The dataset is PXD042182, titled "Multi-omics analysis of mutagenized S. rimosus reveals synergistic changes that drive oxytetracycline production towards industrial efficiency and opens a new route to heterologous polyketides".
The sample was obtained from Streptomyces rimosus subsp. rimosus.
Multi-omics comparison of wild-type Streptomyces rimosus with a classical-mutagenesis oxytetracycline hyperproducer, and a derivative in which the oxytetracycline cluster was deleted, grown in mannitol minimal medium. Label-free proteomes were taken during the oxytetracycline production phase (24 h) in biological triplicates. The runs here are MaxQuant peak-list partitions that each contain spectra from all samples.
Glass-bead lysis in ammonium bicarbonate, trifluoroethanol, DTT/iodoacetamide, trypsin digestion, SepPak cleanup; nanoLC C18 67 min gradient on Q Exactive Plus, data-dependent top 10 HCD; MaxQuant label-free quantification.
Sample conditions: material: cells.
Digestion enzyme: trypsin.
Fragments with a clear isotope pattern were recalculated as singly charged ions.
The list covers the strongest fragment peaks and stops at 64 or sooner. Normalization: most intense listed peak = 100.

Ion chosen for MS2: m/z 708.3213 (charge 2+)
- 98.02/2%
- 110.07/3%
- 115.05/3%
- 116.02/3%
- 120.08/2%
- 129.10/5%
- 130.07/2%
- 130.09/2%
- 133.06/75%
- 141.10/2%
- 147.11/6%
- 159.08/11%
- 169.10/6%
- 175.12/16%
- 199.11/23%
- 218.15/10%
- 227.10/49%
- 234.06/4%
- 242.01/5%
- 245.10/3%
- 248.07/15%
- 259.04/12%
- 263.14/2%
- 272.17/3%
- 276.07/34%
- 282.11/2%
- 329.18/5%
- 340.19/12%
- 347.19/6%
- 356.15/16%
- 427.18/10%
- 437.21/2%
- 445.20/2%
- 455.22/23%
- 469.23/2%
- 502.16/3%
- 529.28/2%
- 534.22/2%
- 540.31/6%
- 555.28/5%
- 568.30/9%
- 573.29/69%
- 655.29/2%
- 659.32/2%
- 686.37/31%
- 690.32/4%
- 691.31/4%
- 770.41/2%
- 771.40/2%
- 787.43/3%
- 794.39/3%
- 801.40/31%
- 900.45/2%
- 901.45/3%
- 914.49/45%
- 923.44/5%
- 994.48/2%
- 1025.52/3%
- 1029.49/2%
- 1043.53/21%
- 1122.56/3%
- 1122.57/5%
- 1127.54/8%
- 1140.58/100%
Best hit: DC[+57.0215]PELDLPEEAK 99%
Modifications: carbamidomethylation on C2
Calculated monoisotopic mass: 1414.6286 Da
Mass error: -0.4 ppm
Matched intensity: 71%
Bonds covered: 9 of 11
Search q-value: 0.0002
Protein's organism: Streptomyces rimosus
Order not shown by the fragments: D1-C2, P8-E9
Peak labels: 129.10 = y1-H2O, 130.09 = y1-NH3, 147.11 = y1, 199.11 = int. PE-CO, 218.15 = y2, 227.10 = int. PE, 248.07 = a2, 276.07 = b2, 329.18 = y3-H2O, 340.19 = int. PEL, 347.19 = y3, 356.15 = int. PEE, 427.18 = int. PEEA, 455.22 = int. PELD, 469.23 = int. LPEE, 502.16 = b4, 555.28 = y5-H2O, 568.30 = int. PELDL, 573.29 = y5, 686.37 = y6, 801.40 = y7, 914.49 = y8, 1025.52 = y9-H2O, 1043.53 = y9, 1122.56 = y10-H2O, 1140.58 = y10